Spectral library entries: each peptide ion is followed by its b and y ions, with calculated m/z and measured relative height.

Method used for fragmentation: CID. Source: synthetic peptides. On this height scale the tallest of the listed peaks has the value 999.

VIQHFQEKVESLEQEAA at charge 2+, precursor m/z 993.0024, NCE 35
290.135	3	y3
341.218	13	b3
418.193	33	y4
478.277	46	b4
505.775	10	b8^2
547.236	49	y5
552.283	17	y10^2
555.309	11	b9^2
616.804	8	y11^2
625.346	103	b5
660.320	19	y6
663.346	12	b11^2
680.833	11	y12^2
719.888	41	b12^2
747.352	47	y7
753.404	156	b6
754.367	69	y13^2
784.409	114	b13^2
822.897	119	y14^2
848.439	335	b14^2
876.395	66	y8
882.447	268	b7
886.926	70	y15^2
912.960	781	b15^2
943.468	61	y16^2
948.479	999	b16^2
975.463	68	y9
1010.542	110	b8
1103.558	87	y10
1109.610	147	b9
1232.600	58	y11
1238.653	340	b10
1325.685	84	b11
1360.659	61	y12
1438.769	249	b12
1507.728	62	y13
1567.812	172	b13
1644.786	37	y14
1695.870	8	b14
1772.845	2	y15

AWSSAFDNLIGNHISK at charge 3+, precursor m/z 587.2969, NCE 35
234.145	21	y2
242.648	4	y4^2
258.124	999	b2
299.669	7	y5^2
328.180	29	y6^2
345.156	102	b3
347.229	18	y3
384.722	56	y7^2
432.188	20	b4
441.264	20	y8^2
484.288	25	y4
498.285	76	y9^2
503.225	77	b5
555.799	80	y10^2
598.331	20	y5
629.333	273	y11^2
650.293	14	b6
655.352	242	y6
708.367	385	y13^2
763.873	10	b14^2
765.320	14	b7
768.436	149	y7
807.389	919	b15^2
879.363	11	b8
881.520	13	y8
992.447	22	b9
995.563	21	y9
1105.531	3	b10
1110.590	4	y10
1257.659	1	y11
1415.728	1	y13

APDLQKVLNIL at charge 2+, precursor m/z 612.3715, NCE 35
245.186	131	y2
284.124	95	b3
327.184	32	b6^2
359.229	70	y3
376.719	1	b7^2
397.208	138	b4
414.271	22	y7^2
472.313	91	y4
490.282	309	b9^2
525.267	535	b5
546.824	999	b10^2
571.381	34	y5
576.853	312	y10^2
653.362	113	b6
699.476	192	y6
752.430	222	b7
827.535	157	y7
865.514	473	b8
940.619	75	y8
979.557	413	b9
1055.646	100	y9
1092.641	46	b10
1152.699	1	y10

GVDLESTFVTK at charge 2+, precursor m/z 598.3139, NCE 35
248.160	222	y2
272.124	316	b3
298.176	1	y5^2
347.229	166	y3
385.208	239	b4
406.213	3	y7^2
462.755	11	y8^2
494.297	317	y4
514.251	503	b5
520.269	233	y9^2
569.803	15	y10^2
601.283	1	b6
682.377	999	y6
702.330	125	b7
811.420	966	y7
849.399	89	b8
924.504	250	y8
948.467	251	b9
1039.531	584	y9
1049.515	124	b10

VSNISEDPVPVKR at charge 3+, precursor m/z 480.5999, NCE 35
152.111	1	y2^2
175.119	4	y1
187.108	70	b2
250.171	45	y4^2
301.151	52	b3
303.214	4	y2
348.232	436	y6^2
402.282	4	y3
405.745	52	y7^2
414.235	144	b4
470.267	88	y8^2
499.335	130	y4
501.267	19	b5
513.783	999	y9^2
570.325	264	y10^2
598.404	2	y5
627.346	944	y11^2
630.309	7	b6
633.340	1	b12^2
670.862	425	y12^2
695.456	37	y6
745.336	106	b7
810.483	3	y7
842.389	10	b8
939.526	1	y8
941.457	4	b9
1026.558	2	y9

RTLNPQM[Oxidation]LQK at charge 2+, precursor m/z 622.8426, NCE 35
258.156	167	b2
275.171	97	y2
291.672	9	b5^2
332.178	5	y5^2
355.701	70	b6^2
371.240	127	b3
388.255	134	y3
429.219	335	b7^2
485.283	999	b4
494.268	17	y8^2
535.291	59	y4
544.792	7	y9^2
549.790	214	b9^2
582.336	593	b5
663.349	20	y5
710.394	303	b6
760.402	338	y6
857.430	254	b7
874.445	33	y7
970.514	312	b8
987.529	33	y8
1088.577	55	y9
1098.572	329	b9

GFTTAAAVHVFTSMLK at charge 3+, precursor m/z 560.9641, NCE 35
205.097	21	b2
260.197	9	y2
290.162	4	y5^2
306.145	22	b3
391.237	15	y3
407.193	11	b4
413.231	12	y7^2
478.230	71	b5
478.253	71	b10^2
478.269	71	y4
481.760	60	y8^2
531.294	56	y9^2
549.267	999	b6
551.788	129	b11^2
566.813	27	y10^2
579.317	20	y5
602.311	181	b12^2
602.331	181	y11^2
620.304	14	b7
637.850	154	y12^2
645.828	13	b13^2
688.374	203	y13^2
711.348	31	b14^2
719.372	70	b8
726.385	76	y6
738.898	271	y14^2
812.432	24	y15^2
825.454	23	y7
856.431	2	b9
955.500	3	b10
962.513	4	y8

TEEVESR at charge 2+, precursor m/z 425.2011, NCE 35
175.119	58	y1
231.098	477	b2
245.635	27	y4^2
262.151	104	y2
310.156	29	y5^2
360.140	140	b3
391.194	162	y3
459.209	82	b4
490.262	229	y4
588.251	84	b5
619.305	999	y5
675.283	29	b6
748.347	16	y6

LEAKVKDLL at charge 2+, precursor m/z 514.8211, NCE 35
243.134	514	b2
245.186	91	y2
271.171	4	b5^2
294.192	4	y5^2
314.171	109	b3
335.218	3	b6^2
358.239	19	y6^2
360.213	16	y3
392.732	29	b7^2
393.758	999	y7^2
442.266	79	b4
449.274	654	b8^2
458.279	372	y8^2
488.308	149	y4
541.334	136	b5
587.376	336	y5
669.429	93	b6
715.471	193	y6
784.456	240	b7
786.508	900	y7
897.540	94	b8
915.551	70	y8

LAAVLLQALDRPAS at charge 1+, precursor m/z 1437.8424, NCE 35
430.241	444	y4
468.318	73	b5
545.268	26	y5
581.402	79	b6
658.352	21	y6
709.461	73	b7
729.389	52	y7
780.498	125	b8
857.448	39	y8
893.582	52	b9
970.532	76	y9
1008.609	42	b10
1083.616	40	y10
1164.710	999	b11
1182.684	88	y11
1253.721	73	y12
1261.763	15	b12
1324.758	24	y13
1332.800	541	b13

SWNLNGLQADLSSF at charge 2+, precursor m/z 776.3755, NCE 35
253.118	98	y2
274.119	16	b2
340.150	178	y3
388.162	84	b3
453.234	94	y4
501.246	168	b4
568.261	206	y5
615.289	220	b5
639.298	414	y6
672.310	73	b6
767.357	999	y7
785.394	96	b7
880.441	73	y8
913.453	295	b8
937.463	230	y9
984.490	223	b9
1051.505	263	y10
1099.517	128	b10
1164.589	74	y11
1212.601	211	b11
1278.632	12	y12
1299.633	137	b12
1386.665	18	b13

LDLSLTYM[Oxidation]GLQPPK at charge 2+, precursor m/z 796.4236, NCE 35
229.118	5	b2
244.166	37	y2
341.218	797	y3
342.202	63	b3
429.234	27	b4
469.277	67	y4
542.318	53	b5
582.310	25	y10^2
582.361	25	y5
625.826	52	y11^2
639.382	131	y6
643.366	23	b6
682.368	50	y12^2
739.882	2	y13^2
786.418	75	y7
806.429	9	b7
949.481	176	y8
953.465	63	b8
1010.486	9	b9
1050.529	237	y9
1123.570	92	b10
1163.613	63	y10
1250.645	52	y11
1251.629	999	b11
1348.682	10	b12
1445.734	1	b13
1478.756	1	y13

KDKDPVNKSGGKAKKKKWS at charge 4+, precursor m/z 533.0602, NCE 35
226.143	24	y5^3
228.462	4	b6^3
244.129	10	b2
266.477	1	b7^3
292.129	21	y2
342.190	19	b6^2
354.226	4	y9^3
372.224	10	b3
373.233	7	y10^3
399.211	7	b7^2
402.244	11	y11^3
402.758	20	y6^2
418.898	8	b12^3
420.224	12	y3
438.277	32	y7^2
442.577	11	b13^3
444.942	29	y12^3
463.259	47	b8^2
482.956	70	y13^3
485.276	44	b14^3
487.251	194	b4
502.324	77	y8^2
506.775	139	b9^2
515.979	42	y14^3
527.974	23	b15^3
548.319	999	y4
548.330	999	y15^3
559.346	45	y10^2
570.672	12	b16^3
584.304	22	b5
586.672	28	y16^3
602.862	136	y11^2
613.371	46	b17^3
627.844	19	b12^2
629.371	100	y17^3
663.362	4	b13^2
666.909	64	y12^2
667.713	303	y18^3
675.397	8	b18^3
676.414	57	y5
683.372	23	b6
723.931	204	y13^2
791.457	10	b15^2
797.415	13	b7
804.509	4	y6
821.991	43	y15^2
875.546	6	y7
879.505	12	y16^2
925.510	2	b8
1117.684	2	y10